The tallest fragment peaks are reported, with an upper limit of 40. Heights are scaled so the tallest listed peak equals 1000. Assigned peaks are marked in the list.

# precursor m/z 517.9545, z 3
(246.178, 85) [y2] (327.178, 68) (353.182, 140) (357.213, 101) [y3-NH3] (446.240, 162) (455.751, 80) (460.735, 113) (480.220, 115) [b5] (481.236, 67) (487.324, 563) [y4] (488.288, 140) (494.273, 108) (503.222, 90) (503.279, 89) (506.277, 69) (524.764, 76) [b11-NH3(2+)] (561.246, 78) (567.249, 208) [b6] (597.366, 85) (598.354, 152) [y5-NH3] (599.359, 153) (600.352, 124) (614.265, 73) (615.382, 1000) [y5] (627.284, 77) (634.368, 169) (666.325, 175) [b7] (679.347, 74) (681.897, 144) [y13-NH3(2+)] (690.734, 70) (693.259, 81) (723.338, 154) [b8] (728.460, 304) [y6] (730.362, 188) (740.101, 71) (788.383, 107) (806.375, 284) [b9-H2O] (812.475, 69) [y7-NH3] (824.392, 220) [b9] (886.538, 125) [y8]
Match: GDLGHSVGTIQIQVK (0.99)
PTMs: none
Chemical formula: C67H114N20O22
Error: +0.0 ppm
Matched intensity: 60%
Observed mass: 1550.842 Da

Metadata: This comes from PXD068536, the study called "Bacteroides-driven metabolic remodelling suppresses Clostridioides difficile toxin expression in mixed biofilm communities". The sample derives from Phocaeicola dorei CL02T00C15. Conditions of this sample: strain: CL02T00C15; medium: SAB+ broth. Protease: trypsin. The instrument in this experiment was timsTOF Pro.